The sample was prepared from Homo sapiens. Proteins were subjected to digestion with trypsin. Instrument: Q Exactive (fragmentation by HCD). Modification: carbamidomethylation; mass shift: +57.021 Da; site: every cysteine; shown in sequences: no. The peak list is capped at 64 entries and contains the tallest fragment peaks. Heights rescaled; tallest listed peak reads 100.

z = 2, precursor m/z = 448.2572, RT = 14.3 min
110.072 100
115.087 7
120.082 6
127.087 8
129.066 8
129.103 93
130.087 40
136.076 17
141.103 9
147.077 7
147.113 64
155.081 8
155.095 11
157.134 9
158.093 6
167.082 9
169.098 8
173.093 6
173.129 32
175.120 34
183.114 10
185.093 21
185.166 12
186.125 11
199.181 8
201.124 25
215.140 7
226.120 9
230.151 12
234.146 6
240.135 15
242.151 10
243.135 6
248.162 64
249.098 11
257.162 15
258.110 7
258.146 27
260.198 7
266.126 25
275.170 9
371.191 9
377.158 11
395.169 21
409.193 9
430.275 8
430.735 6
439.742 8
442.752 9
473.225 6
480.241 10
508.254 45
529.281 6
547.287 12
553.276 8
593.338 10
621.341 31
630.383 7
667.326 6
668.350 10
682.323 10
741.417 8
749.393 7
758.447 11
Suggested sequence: HQELLQK (almost certain, 99%)
Mods: none
Intensity explained: 50%
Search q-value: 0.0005
Precursor neutral mass: 894.500 Da
Fragment matches: 110.072 = immonium H, 129.103 = y1-H2O, 147.113 = y1, 508.254 = b4, 130.087 = y1-NH3, 621.341 = b5, 258.146 = y2-NH3, 266.126 = b2, 395.169 = b3, 257.162 = y2-H2O, 377.158 = b3-H2O, 758.447 = y6, 249.098 = b2-NH3, 275.170 = y2, 741.417 = y6-NH3, 439.742 = parent-NH3(2+), 630.383 = y5, 749.393 = b6